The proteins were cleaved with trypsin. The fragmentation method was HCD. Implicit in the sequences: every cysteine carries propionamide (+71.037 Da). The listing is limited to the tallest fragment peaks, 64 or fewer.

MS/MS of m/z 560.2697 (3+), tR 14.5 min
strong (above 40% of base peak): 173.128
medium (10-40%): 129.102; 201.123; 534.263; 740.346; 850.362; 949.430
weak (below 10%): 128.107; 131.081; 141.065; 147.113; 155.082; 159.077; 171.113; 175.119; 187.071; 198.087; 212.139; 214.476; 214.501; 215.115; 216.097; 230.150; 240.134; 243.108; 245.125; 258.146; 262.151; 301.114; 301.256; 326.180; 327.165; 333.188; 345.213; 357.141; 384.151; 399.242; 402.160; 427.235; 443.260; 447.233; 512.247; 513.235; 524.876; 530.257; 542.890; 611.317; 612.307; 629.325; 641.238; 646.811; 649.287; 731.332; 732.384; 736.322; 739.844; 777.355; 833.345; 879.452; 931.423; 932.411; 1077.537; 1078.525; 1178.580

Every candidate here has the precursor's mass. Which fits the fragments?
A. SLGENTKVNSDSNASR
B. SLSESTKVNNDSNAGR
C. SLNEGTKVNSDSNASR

Chosen: A (SLGENTKVNSDSNASR). Matched b and y ions by option: 15 for A, 3 for B and 13 for C.

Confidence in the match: 99%
What each peak is: 131.081 internal AS-CO | 141.065 internal AS-H2O | 159.077 internal AS | 171.113 internal LG | 173.128 a2+ | 175.119 y1+ | 187.071 internal GE | 198.087 internal NT-H2O | 201.123 b2+ | 215.115 y4-H2O++ | 216.097 internal NT | 230.150 a3+ | 240.134 b3-H2O+ | 245.125 y2-NH3+ | 258.146 b3+ | 262.151 y2+ | 301.114 internal GEN | 333.188 y3+ | 402.160 internal GENT | 443.260 internal NTKV | 447.233 y4+ | 530.257 y10-H2O++ | 534.263 y5+ | 646.811 y12++ | 649.287 y6+ | 731.332 y14-NH3++ | 736.322 y7+ | 739.844 y14++ | 740.346 y14++ isotope | 833.345 y8-NH3+ | 850.362 y8+ | 931.423 y9-H2O+ | 932.411 y9-NH3+ | 949.430 y9+ | 1077.537 y10+ | 1178.580 y11+